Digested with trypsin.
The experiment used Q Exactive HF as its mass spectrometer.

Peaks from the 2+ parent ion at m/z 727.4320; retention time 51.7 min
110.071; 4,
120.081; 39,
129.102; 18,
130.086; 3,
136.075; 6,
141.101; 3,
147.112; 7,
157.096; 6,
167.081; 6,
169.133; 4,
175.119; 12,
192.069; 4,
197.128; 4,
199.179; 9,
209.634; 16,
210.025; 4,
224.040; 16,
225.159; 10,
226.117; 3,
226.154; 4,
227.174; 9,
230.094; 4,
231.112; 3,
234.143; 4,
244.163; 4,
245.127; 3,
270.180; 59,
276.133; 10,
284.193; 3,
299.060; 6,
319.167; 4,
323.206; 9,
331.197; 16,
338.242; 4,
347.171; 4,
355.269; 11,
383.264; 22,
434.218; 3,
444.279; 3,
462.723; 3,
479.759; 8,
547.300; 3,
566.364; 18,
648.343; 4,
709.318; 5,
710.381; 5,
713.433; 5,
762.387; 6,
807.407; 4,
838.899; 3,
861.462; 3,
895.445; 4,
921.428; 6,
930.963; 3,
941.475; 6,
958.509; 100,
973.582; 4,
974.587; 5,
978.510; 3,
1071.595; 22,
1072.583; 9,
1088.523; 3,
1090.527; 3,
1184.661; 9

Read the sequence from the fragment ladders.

Precursor at m/z 727.4320 and 2+, hence neutral mass 1452.849 Da.

y ions, from the C-terminus, starting at water plus a proton (19.018):
y1 175.119: +156.101 = R
y3 434.218: +259.099 = a gap consistent with C + R, or M + Q
y4 547.300: +113.082 = L/I
y5 648.343: +101.043 = T
y6 762.387: +114.044 = N
y7 861.462: +99.075 = V
y8 958.509: +97.047 = P
y9 1071.595: +113.086 = L/I
MH+ minus the last y ion: 382.26 = residues left unassigned

Series: b; read from: N-terminus; start: a proton (1.007):
b? 157.096: +156.089 = a gap consistent with R, or G + V
b? 270.180: +113.084 = L/I
b? 383.264: +113.084 = L/I

What the steps support is [156.089]LLLPVNTL[259.099]R; they leave the rest open. Any L could be I.

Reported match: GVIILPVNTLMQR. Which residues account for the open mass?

- GV: calculated 156.090, observed 156.089
- MQ: calculated 259.099, observed 259.099
The whole peptide comes to 1452.849 Da, against 1452.849 measured.

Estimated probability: 99%
Peak labels: 129.102 -> a2, 157.096 -> b2, 169.133 -> int. PV-CO, 175.119 -> y1, 197.128 -> int. PV, 199.179 -> int. II-CO, 227.174 -> int. II, 270.180 -> b3, 355.269 -> a4, 383.264 -> b4, 434.218 -> y3, 479.759 -> y8²⁺, 547.300 -> y4, 648.343 -> y5, 762.387 -> y6, 861.462 -> y7, 941.475 -> y8-NH3, 958.509 -> y8, 1071.595 -> y9
Probable second peptide in the scan: GAFAMGGMAAFIPSK (2+, m/z 728.36): 147.112 -> y1, 234.143 -> y2, 276.133 -> b3, 331.197 -> y3, 347.171 -> b4, 444.279 -> y4, 978.510 -> y10